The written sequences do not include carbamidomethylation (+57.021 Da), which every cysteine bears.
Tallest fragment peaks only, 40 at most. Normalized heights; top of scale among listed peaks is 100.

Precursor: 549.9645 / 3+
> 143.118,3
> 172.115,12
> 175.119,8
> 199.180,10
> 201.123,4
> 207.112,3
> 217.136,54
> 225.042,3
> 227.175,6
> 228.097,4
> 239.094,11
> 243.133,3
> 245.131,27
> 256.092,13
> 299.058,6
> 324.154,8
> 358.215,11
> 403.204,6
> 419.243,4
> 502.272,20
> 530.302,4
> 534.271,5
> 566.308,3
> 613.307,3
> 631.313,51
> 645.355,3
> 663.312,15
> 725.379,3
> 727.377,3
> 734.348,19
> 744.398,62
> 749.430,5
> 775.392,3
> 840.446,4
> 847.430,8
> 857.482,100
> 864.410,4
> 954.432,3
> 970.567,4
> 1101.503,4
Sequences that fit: no reliable match
Neutral mass: 1646.872 Da

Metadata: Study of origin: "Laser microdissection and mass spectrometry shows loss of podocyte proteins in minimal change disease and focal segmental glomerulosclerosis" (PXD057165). Derived from Homo sapiens. For digestion, trypsin was used. Instrument of acquisition: Q Exactive.